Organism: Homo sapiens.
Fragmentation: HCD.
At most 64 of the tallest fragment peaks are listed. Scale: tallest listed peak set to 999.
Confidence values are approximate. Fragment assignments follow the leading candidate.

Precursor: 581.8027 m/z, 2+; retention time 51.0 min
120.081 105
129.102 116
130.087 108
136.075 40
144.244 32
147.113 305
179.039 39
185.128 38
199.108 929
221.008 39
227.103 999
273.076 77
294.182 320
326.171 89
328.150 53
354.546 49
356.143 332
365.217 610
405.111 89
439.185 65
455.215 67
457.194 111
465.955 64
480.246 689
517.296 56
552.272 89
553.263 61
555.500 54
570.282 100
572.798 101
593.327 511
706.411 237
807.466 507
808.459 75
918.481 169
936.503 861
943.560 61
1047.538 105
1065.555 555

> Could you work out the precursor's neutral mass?
The calculation (m/z − 1.00728) × 2 returns 1161.591 Da.

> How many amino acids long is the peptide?
It contains 10 residues.

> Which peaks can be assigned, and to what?
ion	m/z
y1	147.11
y2	294.18
y3	365.22
y4	480.25
y5	593.33
y6	706.41
y7	807.47
y8	936.50
y9	1065.56
b2	227.10
b3	356.14
b4	457.19
b5	570.28
y1-H2O	129.10
y1-NH3	130.09
y8-H2O	918.48
y9-H2O	1047.54
b4-H2O	439.19
b5-H2O	552.27
a2	199.11
a3	328.15
p-H2O++	572.80
imm(F)	120.08

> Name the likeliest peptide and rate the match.
PEETILN(+0.98)AFK (99%)

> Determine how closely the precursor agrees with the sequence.
The calculated m/z equals 581.8032; accordingly, the error equals -0.8 ppm.

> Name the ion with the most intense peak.
m/z 227.103, ion b2, the first 2 residues (PE), charge 1+.

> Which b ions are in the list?
b2, b3, b4 and b5.